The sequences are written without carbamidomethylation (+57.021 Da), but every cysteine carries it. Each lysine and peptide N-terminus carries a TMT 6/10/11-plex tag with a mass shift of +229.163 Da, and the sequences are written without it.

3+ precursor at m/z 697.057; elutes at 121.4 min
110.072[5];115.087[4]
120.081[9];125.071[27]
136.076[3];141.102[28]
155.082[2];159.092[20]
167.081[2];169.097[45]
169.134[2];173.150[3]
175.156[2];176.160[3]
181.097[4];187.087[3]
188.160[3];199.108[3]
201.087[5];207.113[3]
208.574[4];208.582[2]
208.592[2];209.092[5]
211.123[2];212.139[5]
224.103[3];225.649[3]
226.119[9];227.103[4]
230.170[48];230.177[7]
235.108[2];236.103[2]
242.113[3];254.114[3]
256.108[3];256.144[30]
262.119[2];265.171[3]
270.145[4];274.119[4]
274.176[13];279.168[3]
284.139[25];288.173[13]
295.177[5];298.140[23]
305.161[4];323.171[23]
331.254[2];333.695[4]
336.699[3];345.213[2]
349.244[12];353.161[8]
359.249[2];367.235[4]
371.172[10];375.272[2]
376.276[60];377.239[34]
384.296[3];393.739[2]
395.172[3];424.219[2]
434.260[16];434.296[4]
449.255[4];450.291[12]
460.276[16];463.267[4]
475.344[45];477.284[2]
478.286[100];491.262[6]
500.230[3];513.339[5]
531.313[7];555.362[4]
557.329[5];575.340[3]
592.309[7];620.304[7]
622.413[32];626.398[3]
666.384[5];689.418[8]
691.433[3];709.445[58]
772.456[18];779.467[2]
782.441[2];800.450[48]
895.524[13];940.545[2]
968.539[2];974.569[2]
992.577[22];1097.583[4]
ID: FTPPQPAEPWSFVK
Probability: 0.99
Competing matches: none
Modified residues: only the fixed ones; Molecular formula: C96[13C]8H151N19[15N]2O24; Monoisotopic mass: 2088.1450 Da; Protein match: Liver carboxylesterase 1 (CES1, P23141); Location: 65-78; Species: Homo sapiens; Precursor neutral mass: 2088.149 Da; Stretches of unproven order: P4-Q5, P6-A7
Peak assignments:
376.276 y1
475.344 y2
622.413 y3
709.445 y4
895.524 y5
992.577 y6
377.239 b1
478.286 b2
575.340 b3
800.450 b5
968.539 b7
1097.583 b8
359.249 y1-NH3
691.433 y4-H2O
974.569 y6-H2O
460.276 b2-H2O
557.329 b3-H2O
782.441 b5-H2O
349.244 a1
450.291 a2
772.456 a5
940.545 a7
141.102 PA-CO internal
169.097 PA internal
181.097 TP-H2O internal
199.108 TP internal
201.087 AE internal
207.113 SF-CO internal
209.092 EP-H2O internal
226.119 PQ internal
227.103 EP internal
235.108 SF internal
256.108 WS-H2O internal
256.144 PW-CO internal
274.119 WS internal
284.139 PW internal
298.140 PAE internal
323.171 PPQ internal
353.161 PWS-H2O internal
371.172 PWS internal
424.219 TPPQ internal
491.262 PPQPA internal
620.304 PPQPAE internal
120.081 immonium F
159.092 immonium W
230.170 cleaved tag

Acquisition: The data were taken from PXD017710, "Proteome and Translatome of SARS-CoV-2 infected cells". In terms of species, the sample is from Homo sapiens. Methanol/chloroform precipitation, urea lysis, LysC/trypsin digestion, C18 SepPak desalting, TMT labelling, pooling, high-pH reversed-phase fractionation (8 fractions); Q Exactive HF. Protein cleavage by trypsin. Data were collected with HCD fragmentation on Q Exactive HF.